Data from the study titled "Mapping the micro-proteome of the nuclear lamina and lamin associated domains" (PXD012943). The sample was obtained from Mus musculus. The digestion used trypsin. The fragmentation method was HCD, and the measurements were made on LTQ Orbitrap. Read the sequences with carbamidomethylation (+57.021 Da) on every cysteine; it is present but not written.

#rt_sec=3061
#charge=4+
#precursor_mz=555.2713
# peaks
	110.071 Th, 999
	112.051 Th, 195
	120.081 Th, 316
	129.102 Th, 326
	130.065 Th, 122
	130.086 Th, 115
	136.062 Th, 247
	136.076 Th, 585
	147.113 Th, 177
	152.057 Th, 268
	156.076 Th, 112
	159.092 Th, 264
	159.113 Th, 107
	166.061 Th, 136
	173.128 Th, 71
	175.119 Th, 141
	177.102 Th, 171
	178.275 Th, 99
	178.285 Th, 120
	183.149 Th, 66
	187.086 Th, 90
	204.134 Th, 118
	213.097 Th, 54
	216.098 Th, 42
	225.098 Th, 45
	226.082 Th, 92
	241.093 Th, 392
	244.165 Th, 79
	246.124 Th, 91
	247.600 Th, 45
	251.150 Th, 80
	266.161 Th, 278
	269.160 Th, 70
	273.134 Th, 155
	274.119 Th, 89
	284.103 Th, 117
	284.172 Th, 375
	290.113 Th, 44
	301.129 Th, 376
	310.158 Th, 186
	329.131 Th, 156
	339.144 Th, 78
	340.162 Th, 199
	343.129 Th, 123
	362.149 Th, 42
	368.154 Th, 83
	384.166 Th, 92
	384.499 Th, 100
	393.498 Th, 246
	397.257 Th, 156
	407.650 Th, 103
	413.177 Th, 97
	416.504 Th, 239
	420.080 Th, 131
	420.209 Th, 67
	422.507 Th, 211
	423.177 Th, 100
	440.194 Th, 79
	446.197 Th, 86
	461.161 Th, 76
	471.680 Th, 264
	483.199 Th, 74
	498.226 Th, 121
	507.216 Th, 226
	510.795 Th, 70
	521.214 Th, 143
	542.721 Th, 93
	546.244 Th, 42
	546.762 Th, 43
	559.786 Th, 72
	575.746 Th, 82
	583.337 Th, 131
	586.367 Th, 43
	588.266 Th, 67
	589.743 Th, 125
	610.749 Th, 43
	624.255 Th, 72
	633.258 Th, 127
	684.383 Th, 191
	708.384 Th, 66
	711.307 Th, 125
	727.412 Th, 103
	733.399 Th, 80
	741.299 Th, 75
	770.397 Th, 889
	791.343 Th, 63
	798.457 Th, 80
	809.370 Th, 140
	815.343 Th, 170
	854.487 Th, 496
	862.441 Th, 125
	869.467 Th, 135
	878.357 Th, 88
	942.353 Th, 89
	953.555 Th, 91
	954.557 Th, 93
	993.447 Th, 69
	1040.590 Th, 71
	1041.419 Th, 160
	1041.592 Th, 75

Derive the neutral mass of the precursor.
2217.056 Da, from (m/z − 1.00728) × 4.

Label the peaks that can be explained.
147.113 -> y1; 284.172 -> y2; 397.257 -> y3; 583.337 -> y4; 684.383 -> y5; 854.487 -> y7; 953.555 -> y8; 1040.590 -> y9; 301.129 -> b2; 461.161 -> b3; 343.129 -> b5²⁺; 407.650 -> b6²⁺; 942.353 -> b8; 471.680 -> b8²⁺; 1041.419 -> b9; 521.214 -> b9²⁺; 589.743 -> b10²⁺; 393.498 -> b10³⁺; 633.258 -> b11²⁺; 422.507 -> b11³⁺; 711.307 -> b13²⁺; 129.102 -> y1-H2O; 130.086 -> y1-NH3; 266.161 -> y2-H2O; 624.255 -> b11-H2O²⁺; 809.370 -> b15-H2O²⁺; 273.134 -> a2; 225.098 -> int(SH); 251.150 -> int(IH); 110.071 -> imm(H); 136.076 -> imm(Y); 159.092 -> imm(W); 954.557 -> y8+i; 1041.592 -> y9+i

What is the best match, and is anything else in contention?
#1 YHCSHEAGVHSVGLTWIHK | 99%

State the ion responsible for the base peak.
The peak at m/z 110.071 belongs to imm(H), i.e. the immonium ion of histidine.